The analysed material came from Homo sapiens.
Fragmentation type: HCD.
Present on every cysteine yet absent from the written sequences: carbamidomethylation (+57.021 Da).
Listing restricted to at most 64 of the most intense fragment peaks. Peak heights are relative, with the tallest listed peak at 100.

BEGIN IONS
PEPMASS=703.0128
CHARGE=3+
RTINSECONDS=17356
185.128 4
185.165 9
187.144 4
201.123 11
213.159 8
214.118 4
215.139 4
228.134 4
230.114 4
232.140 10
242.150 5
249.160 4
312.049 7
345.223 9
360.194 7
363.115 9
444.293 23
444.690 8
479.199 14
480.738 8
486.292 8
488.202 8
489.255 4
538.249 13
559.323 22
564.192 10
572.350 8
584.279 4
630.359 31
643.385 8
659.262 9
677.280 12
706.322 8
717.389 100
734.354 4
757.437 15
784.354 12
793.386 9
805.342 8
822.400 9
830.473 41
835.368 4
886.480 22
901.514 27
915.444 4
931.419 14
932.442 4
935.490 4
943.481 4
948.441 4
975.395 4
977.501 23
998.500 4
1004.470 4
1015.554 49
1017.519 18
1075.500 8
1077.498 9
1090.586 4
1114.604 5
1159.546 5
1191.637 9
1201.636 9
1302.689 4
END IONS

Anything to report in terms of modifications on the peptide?
No.

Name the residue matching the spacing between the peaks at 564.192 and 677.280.
The match is leucine or isoleucine (L/I): gap 113.088, residue mass 113.084.

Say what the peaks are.
232.140: y2 +GR, 345.223: y3 +L, 444.293: y4 +V, 559.323: y5 +D, 630.359: y6 +A, 717.389: y7 +S, 830.473: y8 +L, 901.514: y9 +A, 1015.554: y10 +N, 1114.604: y11 +V, 1201.636: y12 +S, 1302.689: y13 +T, 363.115: b3 +MAC, 564.192: b6 +GGS, 677.280: b7 +I, 805.342: b8 +Q, 659.262: b7-H2O, 975.395: b10-H2O, 185.128: int. AL, 185.165: int. VL-CO, 201.123: int. SI, 213.159: int. VL, 214.118: int. VN, 230.114: int. QT, 242.150: int. IQ

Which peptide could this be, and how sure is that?
1. MACGGSIQTSVNALSADVLGR, probability 0.99

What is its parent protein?
T-complex protein 1 subunit eta (CCT7, Q99832), residues 324 to 344.

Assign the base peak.
m/z 717.389 is labelled y7, which refers to the last 7 residues (SADVLGR), charge 1+.